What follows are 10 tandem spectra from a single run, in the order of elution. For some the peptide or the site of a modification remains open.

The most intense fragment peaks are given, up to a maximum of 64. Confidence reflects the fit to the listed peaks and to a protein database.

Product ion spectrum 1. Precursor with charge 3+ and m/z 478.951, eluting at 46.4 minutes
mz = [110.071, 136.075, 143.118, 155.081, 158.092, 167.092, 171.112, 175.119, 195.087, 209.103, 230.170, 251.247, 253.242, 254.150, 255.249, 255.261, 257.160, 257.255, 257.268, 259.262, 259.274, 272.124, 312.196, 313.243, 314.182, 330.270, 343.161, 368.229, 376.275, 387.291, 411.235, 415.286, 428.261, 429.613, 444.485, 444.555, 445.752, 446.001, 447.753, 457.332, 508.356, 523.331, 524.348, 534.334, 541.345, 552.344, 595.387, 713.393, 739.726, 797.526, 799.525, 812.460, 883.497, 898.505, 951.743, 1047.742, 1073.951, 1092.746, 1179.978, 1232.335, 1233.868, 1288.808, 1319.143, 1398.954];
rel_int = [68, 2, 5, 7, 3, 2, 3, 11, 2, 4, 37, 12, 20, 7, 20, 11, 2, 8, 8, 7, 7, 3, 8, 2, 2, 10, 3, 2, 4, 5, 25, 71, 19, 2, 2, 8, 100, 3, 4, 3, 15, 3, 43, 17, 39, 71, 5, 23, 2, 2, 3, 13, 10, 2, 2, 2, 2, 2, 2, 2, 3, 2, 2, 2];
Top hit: K(tmt)GHAVGDIPGVR (90%) or (tmt)-KGHAVGDIPGVR (5%)
Positional isomers that this scan does not fully resolve.
PTMs: a TMT 6/10/11-plex tag on K1
Formula: C60[13C]4H108N19[15N]O17
Intensity explained: 65%
Peak labels (best match): 552.34 is b3, 415.29 is b2, 110.07 is immonium H, 524.35 is a3, 541.35 is y5, 230.17 is whole tag, 411.24 is y4-NH3, 713.39 is y7, 428.26 is y4, 534.33 is b3-H2O, 812.46 is y8, 175.12 is y1, 883.50 is y9, 330.27 is a1, 312.20 is b4++, 155.08 is PG internal, 254.15 is PGV internal, 387.29 is a2, 143.12 is AV-CO internal, 447.75 is b7++, 209.10 is HA internal, 272.12 is VGD internal, 158.09 is y1-NH3, 171.11 is AV internal, 343.16 is AVGD internal, 314.18 is y3-NH3, 257.16 is y2-NH3, 167.09 is GH-CO internal, 195.09 is GH internal

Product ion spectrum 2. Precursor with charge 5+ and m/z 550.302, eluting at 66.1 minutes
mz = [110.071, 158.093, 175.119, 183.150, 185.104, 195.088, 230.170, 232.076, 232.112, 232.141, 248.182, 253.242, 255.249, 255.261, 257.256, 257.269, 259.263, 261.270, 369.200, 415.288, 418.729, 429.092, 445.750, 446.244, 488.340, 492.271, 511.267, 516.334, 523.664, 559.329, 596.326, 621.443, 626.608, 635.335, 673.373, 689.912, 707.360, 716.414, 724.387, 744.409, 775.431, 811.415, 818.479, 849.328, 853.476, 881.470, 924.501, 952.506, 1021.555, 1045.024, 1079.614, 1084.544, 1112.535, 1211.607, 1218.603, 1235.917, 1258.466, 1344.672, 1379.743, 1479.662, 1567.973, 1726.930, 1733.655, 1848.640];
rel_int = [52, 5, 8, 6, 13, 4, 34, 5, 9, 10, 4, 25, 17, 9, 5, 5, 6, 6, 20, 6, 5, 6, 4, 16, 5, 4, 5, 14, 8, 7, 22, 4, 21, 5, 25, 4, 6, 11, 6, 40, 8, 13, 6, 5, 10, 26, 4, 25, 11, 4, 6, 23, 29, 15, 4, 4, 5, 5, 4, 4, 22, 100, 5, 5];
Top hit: (tmt)-TDINAHAC(cam)VTGK(tmt)PISQGGIHGR (99%)
PTMs: a TMT 6/10/11-plex tag on the N-terminus, carbamidomethylation on C8 and a TMT 6/10/11-plex tag on K12
Formula: C111[13C]8H197N35[15N]2O35S
Intensity explained: 71%
Source protein: Glutamate dehydrogenase (A0A3Q2DEG7)
Position in protein: 200-221
Termini: one end was not made by the enzyme
Peak labels: 1726.93 is b12, 110.07 is immonium H, 744.41 is b5, 230.17 is whole tag, 1112.54 is b8, 881.47 is b6, 673.37 is b4, 952.51 is b7, 1084.54 is a8, 596.33 is y6, 369.20 is y3, 446.24 is b2, 1211.61 is b9, 516.33 is TGK(tmt) internal, 811.42 is y8, 185.10 is y3++, 1021.56 is y10, 716.41 is a5, 232.14 is y2, 853.48 is a6, 175.12 is y1, 559.33 is b3, 724.39 is y7, 415.29 is GK(tmt) internal, 818.48 is y14++, 707.36 is y7-NH3, 232.08 is AC(cam) internal, 158.09 is y1-NH3, 924.50 is y9, 195.09 is HG internal, 689.91 is y11++

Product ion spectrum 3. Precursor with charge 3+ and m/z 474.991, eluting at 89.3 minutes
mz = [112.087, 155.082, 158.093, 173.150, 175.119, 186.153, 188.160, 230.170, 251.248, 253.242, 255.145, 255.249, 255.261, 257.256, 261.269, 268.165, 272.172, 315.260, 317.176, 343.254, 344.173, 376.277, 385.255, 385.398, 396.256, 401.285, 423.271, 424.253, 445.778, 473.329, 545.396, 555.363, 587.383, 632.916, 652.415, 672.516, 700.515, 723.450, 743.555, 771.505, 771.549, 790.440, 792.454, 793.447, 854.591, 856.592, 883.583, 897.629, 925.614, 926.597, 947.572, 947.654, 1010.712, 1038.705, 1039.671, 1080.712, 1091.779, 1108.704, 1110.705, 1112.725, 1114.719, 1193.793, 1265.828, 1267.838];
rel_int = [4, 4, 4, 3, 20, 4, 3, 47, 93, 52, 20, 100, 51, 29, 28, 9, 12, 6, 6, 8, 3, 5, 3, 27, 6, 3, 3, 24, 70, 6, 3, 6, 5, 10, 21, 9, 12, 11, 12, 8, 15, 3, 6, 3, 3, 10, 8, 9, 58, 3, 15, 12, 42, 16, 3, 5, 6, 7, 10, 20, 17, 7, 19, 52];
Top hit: (tmt)-LK(tmt)APGIIPR (99%)
PTMs: a TMT 6/10/11-plex tag on the N-terminus and a TMT 6/10/11-plex tag on K2
Formula: C61[13C]8H121N15[15N]2O14
Intensity explained: 32%
Termini: one end was not made by the enzyme
Peak labels: 925.61 is b5, 230.17 is whole tag, 1010.71 is a6, 652.42 is y6, 255.15 is y2-NH3, 175.12 is y1, 1038.71 is b6, 771.55 is b3, 700.52 is b2, 272.17 is y2, 743.56 is a3, 723.45 is y7, 897.63 is a5, 672.52 is a2, 268.17 is PGI internal, 343.25 is b1, 315.26 is a1, 555.36 is y5, 1080.71 is y8, 158.09 is y1-NH3, 112.09 is immonium R-NH3, 385.26 is y3

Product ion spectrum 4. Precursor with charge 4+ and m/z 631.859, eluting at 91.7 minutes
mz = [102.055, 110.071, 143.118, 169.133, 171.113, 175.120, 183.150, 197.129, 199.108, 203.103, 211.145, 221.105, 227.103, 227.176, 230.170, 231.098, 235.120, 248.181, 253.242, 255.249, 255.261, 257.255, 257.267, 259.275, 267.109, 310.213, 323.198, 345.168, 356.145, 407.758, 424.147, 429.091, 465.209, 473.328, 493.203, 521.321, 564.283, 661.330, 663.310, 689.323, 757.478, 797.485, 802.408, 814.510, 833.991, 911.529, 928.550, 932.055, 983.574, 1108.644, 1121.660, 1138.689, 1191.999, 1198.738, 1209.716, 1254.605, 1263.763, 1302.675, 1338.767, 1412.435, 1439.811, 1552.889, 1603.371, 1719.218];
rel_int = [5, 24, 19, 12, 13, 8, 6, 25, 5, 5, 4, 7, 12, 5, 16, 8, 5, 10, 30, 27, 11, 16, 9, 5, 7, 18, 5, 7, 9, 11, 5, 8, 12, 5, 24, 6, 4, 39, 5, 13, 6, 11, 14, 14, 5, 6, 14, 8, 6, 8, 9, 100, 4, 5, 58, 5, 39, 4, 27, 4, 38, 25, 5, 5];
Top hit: VAPEEHPVLLTEAPLNPK(tmt)ANR (99%)
PTMs: a TMT 6/10/11-plex tag on K18
Formula: C110[13C]4H187N30[15N]O33
Intensity explained: 64%
Peak labels: 1138.69 is y8, 1209.72 is y9, 1439.81 is y11, 1338.77 is y10, 1552.89 is y12, 197.13 is PV internal, 493.20 is PEEH internal, 110.07 is immonium H, 143.12 is a2, 310.21 is PVL internal, 230.17 is whole tag, 928.55 is y6, 814.51 is y5, 689.32 is PEEHPV internal, 171.11 is b2, 169.13 is PV-CO internal, 227.10 is PE internal, 797.49 is y5-NH3, 407.76 is y5++, 356.15 is PEE internal, 1121.66 is y8-NH3, 175.12 is y1, 231.10 is TE internal, 267.11 is EH internal, 183.15 is PL-CO internal, 911.53 is y6-NH3, 521.32 is y7++, 663.31 is b6, 199.11 is PE-CO internal, 227.18 is LL internal, 102.06 is immonium E, 203.10 is TE-CO internal, 235.12 is HP internal, 211.15 is PL internal

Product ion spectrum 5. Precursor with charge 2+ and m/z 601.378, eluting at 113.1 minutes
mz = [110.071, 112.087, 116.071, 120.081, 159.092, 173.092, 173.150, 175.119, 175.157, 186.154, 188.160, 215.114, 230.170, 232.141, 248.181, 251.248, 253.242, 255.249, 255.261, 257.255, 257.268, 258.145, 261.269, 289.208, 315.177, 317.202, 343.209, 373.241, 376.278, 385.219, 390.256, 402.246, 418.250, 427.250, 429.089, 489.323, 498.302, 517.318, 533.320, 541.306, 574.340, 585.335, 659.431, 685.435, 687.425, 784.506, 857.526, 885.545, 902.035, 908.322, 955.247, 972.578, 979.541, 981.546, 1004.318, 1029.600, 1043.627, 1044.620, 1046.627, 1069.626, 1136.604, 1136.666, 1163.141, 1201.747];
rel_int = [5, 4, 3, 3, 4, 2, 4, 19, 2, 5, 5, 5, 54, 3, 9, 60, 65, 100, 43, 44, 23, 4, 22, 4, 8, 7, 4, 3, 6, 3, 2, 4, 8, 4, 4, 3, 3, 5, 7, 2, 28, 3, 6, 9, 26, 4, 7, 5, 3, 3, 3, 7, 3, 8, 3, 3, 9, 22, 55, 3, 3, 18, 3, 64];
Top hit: (tmt)-STVGILGLGR (80%) or (tmt)-STVGIIGLGR (15%)
The I/L forms fit the peaks equally well.
Peak labels (best match): 1201.75 is precursor, 230.17 is whole tag, 574.34 is b4, 687.43 is b5, 175.12 is y1, 685.44 is y7, 418.25 is b2, 317.20 is b1, 857.53 is b7, 659.43 is a5, 215.11 is y2-NH3, 517.32 is b3, 885.55 is y9, 289.21 is a1, 784.51 is y8, 112.09 is immonium R-NH3, 402.25 is y4, 232.14 is y2, 489.32 is a3, 498.30 is y5-NH3, 385.22 is y4-NH3, 390.26 is a2

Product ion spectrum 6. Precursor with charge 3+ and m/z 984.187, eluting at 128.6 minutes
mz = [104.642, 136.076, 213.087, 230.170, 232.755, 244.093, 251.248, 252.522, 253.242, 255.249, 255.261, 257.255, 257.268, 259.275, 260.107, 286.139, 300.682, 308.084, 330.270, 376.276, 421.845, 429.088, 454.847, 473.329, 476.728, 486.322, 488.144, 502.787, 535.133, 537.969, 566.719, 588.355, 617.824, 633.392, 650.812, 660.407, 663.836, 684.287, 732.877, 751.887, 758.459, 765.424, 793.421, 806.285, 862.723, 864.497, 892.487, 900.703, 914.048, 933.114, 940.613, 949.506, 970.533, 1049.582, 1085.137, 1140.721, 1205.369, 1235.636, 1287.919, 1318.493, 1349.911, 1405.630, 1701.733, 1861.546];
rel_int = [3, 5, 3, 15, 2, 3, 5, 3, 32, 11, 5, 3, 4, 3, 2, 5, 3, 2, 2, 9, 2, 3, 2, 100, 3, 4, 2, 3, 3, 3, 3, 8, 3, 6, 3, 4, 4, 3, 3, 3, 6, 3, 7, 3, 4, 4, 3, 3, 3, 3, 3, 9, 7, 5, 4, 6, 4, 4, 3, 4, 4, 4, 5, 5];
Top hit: FGAK(tmt)C(cam)VGVGEIDGAIYNPDGIDPK(tmt) (90%)
PTMs: a TMT 6/10/11-plex tag on K4, carbamidomethylation on C5 and a TMT 6/10/11-plex tag on K24
Formula: C126[13C]8H210N30[15N]2O40S
Intensity explained: 53%
Source protein: Glutamate dehydrogenase (A0A3Q2DEG7)
Position in protein: 276-299
Peak labels: 473.33 is y2, 230.17 is whole tag, 376.28 is y1, 949.51 is b7, 588.36 is y3, 970.53 is y7, 793.42 is b5, 758.46 is y5, 633.39 is b4, 286.14 is VGE internal, 136.08 is immonium Y, 864.50 is a6, 486.32 is GAK(tmt) internal, 213.09 is PD internal, 244.09 is DGA internal, 751.89 is b13-NH3++, 892.49 is b6, 617.82 is b10++, 765.42 is a5, 260.11 is C(cam)V internal

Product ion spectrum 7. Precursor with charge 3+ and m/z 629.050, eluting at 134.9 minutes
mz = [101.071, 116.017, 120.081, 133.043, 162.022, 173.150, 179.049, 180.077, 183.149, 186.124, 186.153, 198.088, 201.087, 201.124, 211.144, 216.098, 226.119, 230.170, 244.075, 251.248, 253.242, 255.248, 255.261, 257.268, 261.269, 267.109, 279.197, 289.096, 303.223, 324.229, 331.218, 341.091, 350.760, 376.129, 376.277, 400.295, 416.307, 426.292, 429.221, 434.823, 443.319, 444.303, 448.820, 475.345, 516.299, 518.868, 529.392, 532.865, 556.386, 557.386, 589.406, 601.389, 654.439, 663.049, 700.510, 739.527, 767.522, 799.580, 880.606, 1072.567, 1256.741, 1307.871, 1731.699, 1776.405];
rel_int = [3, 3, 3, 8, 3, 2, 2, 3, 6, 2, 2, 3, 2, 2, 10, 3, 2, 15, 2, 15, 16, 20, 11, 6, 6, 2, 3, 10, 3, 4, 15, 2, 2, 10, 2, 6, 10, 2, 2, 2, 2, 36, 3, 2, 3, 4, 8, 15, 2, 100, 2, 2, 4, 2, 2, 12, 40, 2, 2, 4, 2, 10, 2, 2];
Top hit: (tmt)-LK(tmt)VPPAINQFTQA (45%)
Peak labels: 532.87 is b6++, 230.17 is whole tag, 400.30 is b3++, 101.07 is immonium Q, 448.82 is b4++, 120.08 is immonium F, 589.41 is b7++, 799.58 is b3, 201.09 is y2-NH3, 350.76 is b2++, 700.51 is b2

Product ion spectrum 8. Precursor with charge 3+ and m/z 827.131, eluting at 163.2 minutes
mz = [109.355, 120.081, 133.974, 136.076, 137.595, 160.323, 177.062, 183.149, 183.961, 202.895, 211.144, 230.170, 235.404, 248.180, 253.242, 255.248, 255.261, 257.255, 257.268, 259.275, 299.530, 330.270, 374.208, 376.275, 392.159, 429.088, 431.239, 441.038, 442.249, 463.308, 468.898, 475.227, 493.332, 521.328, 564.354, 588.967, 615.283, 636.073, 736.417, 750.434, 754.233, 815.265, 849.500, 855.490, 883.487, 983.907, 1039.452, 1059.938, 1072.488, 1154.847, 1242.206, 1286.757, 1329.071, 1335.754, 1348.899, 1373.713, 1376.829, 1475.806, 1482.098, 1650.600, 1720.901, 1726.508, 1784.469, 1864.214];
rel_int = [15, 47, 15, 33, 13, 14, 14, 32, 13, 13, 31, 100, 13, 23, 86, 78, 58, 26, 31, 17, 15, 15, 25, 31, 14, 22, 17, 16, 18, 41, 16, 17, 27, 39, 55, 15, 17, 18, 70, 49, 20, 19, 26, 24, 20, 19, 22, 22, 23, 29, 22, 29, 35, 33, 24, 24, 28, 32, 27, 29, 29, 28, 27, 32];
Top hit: K(tmt)YSQFINFPIYVWTSK(tmt) (95%)
PTMs: a TMT 6/10/11-plex tag on K1 and a TMT 6/10/11-plex tag on K16
Formula: C116[13C]8H181N23[15N]2O28
Intensity explained: 34%
Source protein: Endoplasmin (A0A3Q2FP25)
Position in protein: 270-285
Peak labels: 230.17 is whole tag, 736.42 is b4, 564.35 is y3, 750.43 is y4, 120.08 is immonium F, 463.31 is y2, 521.33 is b2, 136.08 is immonium Y, 376.28 is y1, 493.33 is a2, 849.50 is y5, 374.21 is PIY internal, 855.49 is a5, 883.49 is b5, 442.25 is b5++, 330.27 is a1

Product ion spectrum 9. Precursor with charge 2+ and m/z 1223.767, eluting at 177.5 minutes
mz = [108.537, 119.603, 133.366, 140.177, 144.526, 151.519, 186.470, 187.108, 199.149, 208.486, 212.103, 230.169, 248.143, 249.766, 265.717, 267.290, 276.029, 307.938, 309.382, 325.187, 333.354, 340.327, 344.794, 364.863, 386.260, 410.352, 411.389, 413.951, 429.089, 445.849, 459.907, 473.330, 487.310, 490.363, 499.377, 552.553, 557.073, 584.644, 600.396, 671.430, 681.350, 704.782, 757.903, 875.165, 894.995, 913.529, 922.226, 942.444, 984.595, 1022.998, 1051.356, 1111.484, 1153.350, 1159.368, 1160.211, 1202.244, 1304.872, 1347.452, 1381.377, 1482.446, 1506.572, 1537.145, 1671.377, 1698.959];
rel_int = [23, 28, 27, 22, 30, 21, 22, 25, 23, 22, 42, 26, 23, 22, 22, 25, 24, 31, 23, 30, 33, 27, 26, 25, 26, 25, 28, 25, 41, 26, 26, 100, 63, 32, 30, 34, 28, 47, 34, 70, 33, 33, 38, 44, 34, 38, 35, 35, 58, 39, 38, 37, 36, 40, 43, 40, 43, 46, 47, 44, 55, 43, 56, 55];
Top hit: (tmt)-GVTIAQGGVLPNIQAVLLPK(tmt) (50%)
Peak labels: 473.33 is y2, 671.43 is b5, 487.31 is b3, 913.53 is b8, 600.40 is b4, 386.26 is b2, 230.17 is whole tag

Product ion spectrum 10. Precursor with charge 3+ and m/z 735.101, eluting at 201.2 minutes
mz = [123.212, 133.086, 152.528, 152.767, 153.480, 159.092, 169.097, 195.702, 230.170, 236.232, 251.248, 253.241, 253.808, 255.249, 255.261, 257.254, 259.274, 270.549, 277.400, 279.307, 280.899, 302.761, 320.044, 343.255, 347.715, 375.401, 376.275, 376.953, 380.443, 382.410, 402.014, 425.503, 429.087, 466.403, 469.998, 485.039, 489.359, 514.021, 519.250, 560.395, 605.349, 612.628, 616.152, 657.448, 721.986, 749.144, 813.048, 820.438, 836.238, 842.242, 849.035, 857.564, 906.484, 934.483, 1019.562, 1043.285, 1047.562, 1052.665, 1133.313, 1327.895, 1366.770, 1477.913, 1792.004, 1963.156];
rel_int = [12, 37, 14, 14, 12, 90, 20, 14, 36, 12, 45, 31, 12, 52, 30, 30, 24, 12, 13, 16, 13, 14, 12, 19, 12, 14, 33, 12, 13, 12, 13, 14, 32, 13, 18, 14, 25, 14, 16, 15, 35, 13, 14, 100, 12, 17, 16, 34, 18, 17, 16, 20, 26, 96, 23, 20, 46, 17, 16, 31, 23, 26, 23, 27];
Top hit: (tmt)-IFN(deam)TNNLWISLPAIK(tmt) (95%)
PTMs: a TMT 6/10/11-plex tag on the N-terminus, deamidation on N3 and a TMT 6/10/11-plex tag on K15
Formula: C99[13C]8H169N21[15N]2O26
Intensity explained: 37%
Peak labels: 657.45 is y4, 934.48 is b6, 159.09 is immonium W, 1047.56 is b7, 230.17 is whole tag, 605.35 is b3, 820.44 is b5, 376.28 is y1, 906.48 is a6, 489.36 is y2, 857.56 is y6, 343.26 is b1, 560.40 is y3

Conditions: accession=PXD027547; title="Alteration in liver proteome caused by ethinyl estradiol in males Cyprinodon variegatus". Sampled organism(s): Cyprinodon variegatus. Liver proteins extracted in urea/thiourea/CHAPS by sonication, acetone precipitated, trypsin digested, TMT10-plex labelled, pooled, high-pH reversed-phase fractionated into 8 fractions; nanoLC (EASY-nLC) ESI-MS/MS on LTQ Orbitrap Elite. Conditions of this sample: run type: fraction series; material: liver; sex: male; TMT mix: 5 ethinyl estradiol 100 ng/L pools and 5 solvent control (DMSO) pools; time: 7 days exposure. The proteins had been digested by trypsin. MS used: LTQ Orbitrap Elite.